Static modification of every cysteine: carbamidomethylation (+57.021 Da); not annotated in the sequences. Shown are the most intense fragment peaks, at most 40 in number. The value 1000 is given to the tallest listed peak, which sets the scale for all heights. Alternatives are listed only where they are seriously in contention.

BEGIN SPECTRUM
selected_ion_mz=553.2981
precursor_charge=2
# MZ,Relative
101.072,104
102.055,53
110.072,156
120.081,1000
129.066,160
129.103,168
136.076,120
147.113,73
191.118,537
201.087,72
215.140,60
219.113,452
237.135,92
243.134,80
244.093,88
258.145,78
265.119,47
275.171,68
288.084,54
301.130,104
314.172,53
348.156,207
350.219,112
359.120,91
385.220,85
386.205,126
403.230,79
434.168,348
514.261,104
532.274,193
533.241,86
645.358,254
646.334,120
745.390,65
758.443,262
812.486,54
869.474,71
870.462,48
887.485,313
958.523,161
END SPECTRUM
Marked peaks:
| m/z | ion |
|---|---|
| 147.113 | y1 |
| 275.171 | y2 |
| 403.230 | y3 |
| 532.274 | y4 |
| 645.358 | y5 |
| 758.443 | y6 |
| 887.485 | y7 |
| 958.523 | y8 |
| 219.113 | b2 |
| 348.156 | b3 |
| 129.103 | y1-H2O |
| 258.145 | y2-NH3 |
| 385.220 | y3-H2O |
| 386.205 | y3-NH3 |
| 514.261 | y4-H2O |
| 869.474 | y7-H2O |
| 870.462 | y7-NH3 |
| 191.118 | a2 |
| 201.087 | internal-AE |
| 215.140 | internal-EL-CO |
| 243.134 | internal-EL |
| 314.172 | internal-AEL |
| 101.072 | imm Q |
| 102.055 | imm E |
| 120.081 | imm F |
Proposed sequence: FAELLEQQK
How sure: secure, 99%
Formula: C50H80N12O16
Calculated mass: 1104.5815 Da
Intensity explained: 73%
Backbone bonds with an ion: 8 of 8
Protein match: Kinetoplastid membrane protein 11 (KMP-11/1, P69300)
Residues: 77-85
Taxon: Trypanosoma brucei
Neutral mass: 1104.582 Da

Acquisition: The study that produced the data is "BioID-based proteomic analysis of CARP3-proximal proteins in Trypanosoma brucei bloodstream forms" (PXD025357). Sample: Trypanosoma brucei. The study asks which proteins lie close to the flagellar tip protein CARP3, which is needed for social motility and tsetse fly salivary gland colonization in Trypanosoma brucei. Sample conditions: material: cells; time: bloodstream form. Digestion enzyme: trypsin. The spectra were recorded on Q Exactive. Fragment m/z values are singly charged equivalents where a charge could be assigned, and as recorded otherwise.